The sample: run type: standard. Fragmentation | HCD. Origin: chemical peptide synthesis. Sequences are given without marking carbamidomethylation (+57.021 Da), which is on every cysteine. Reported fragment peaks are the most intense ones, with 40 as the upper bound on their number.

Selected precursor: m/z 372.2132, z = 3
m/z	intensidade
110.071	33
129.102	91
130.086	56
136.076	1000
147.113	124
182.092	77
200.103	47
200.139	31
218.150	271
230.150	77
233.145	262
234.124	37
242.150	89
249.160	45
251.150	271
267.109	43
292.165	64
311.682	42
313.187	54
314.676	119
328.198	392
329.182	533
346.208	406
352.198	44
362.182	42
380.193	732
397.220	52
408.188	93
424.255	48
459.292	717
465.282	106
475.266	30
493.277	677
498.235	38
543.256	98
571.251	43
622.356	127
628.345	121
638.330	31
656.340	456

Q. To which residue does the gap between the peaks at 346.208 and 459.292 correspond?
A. The gap amounts to 113.084; the matching residue is leucine or isoleucine (L/I) at residue mass 113.084.

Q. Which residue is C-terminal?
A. It is lysine (K).

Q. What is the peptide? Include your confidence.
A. LHEIYIQAK
Estimated confidence: secure
Other candidates: none in contention

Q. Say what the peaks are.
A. y1 = 147.113; y2 = 218.150; y3 = 346.208; y4 = 459.292; y4(2+) = 230.150; y5 = 622.356; y5(2+) = 311.682; b2 = 251.150; b3 = 380.193; b4 = 493.277; b5 = 656.340; y1-18 = 129.102; y1-17 = 130.086; y2-18 = 200.139; y3-18 = 328.198; y3-17 = 329.182; b3-18 = 362.182; b4-18 = 475.266; b5-18 = 638.330; a3 = 352.198; a4 = 465.282; a5 = 628.345; internal-QA = 200.103; internal-IQ = 242.150; internal-HE = 267.109; internal-IQA = 313.187; internal-HEIY = 543.256; imm. H = 110.071; imm. Y = 136.076

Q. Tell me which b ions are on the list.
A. b2, b3, b4 and b5.

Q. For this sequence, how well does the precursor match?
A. m/z calculated: 372.2134. Resulting error: -0.4 ppm.

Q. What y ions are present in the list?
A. y1, y2, y3, y4 and y5.

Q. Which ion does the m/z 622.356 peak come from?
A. Ion: y5. m/z: 622.356. Corresponds to the last 5 residues (YIQAK), charge 1+.